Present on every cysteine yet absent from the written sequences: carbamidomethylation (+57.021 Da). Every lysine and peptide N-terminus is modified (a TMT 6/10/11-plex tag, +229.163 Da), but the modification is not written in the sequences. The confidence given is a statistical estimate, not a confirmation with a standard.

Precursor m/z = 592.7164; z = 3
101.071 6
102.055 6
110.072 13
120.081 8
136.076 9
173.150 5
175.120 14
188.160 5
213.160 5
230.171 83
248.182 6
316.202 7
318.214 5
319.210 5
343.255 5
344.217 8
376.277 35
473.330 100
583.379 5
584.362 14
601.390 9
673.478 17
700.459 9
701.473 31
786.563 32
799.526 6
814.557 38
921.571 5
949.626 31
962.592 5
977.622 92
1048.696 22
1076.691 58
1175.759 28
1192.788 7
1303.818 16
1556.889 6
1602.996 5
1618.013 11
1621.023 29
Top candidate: NKIYVVQPK, 0.99
Molecular formula: C75[13C]12H145N16[15N]3O19
Theoretical neutral mass: 1775.1278 Da
Error: -0.2 ppm
Intensity explained: 82%
Bond coverage: 8 of 8
Measured neutral mass: 1775.127 Da
Peaks accounted for:
376.277	y1
473.330	y2
601.390	y3
700.459	y4
799.526	y5
962.592	y6
344.217	b1
701.473	b2
814.557	b3
977.622	b4
1076.691	b5
1175.759	b6
1303.818	b7
583.379	y3-H2O
584.362	y3-NH3
673.478	a2
786.563	a3
949.626	a4
1048.696	a5
101.071	imm Q
136.076	imm Y
230.171	cleaved tag

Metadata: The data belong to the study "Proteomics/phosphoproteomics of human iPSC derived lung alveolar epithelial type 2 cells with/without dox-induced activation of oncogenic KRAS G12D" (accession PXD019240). Sample from Homo sapiens. Recorded for this sample: strain: iPSC line with NKX2-1 GFP and SFTPC tdTomato reporters; material: iPSC-derived alveolar epithelial type 2 cells; genotype: doxycycline-inducible KRAS G12D in AAVS1; extract: whole proteome; tmt mix: doxycycline vs vehicle. Peptides were generated by digestion with trypsin. Acquisition was done on Q Exactive HF-X. Charge deconvolution was applied to those fragments whose charge was readable.